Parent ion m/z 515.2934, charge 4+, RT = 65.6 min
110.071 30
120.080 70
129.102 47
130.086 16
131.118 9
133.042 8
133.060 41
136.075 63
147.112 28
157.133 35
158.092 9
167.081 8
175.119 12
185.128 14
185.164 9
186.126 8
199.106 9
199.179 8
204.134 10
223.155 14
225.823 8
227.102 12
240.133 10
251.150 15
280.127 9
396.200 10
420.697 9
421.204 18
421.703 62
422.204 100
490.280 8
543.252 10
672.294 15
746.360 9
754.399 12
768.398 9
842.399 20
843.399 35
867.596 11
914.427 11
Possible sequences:
1. HLYEEYVEKPLK[+57.0215]LVLK: 0.35
Fragment annotation: 147.112 -> y1 +K | 867.596 -> y7 | 251.150 -> b2 +HL | 543.252 -> b4 +YE | 672.294 -> b5 +E | 129.102 -> y1-H2O | 130.086 -> y1-NH3 | 396.200 -> b3-H2O | 223.155 -> a2 | 110.071 -> imm H | 136.075 -> imm Y

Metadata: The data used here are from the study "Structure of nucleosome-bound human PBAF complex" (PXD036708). Biological source: Homo sapiens. Sample details: strain: Expi293F; material: purified recombinant PBAF complex bound to acetylated nucleosome; treatment: DSS cross-linking with ADP-BeF3. Cleaved with trypsin. Instrument: Q Exactive, HCD.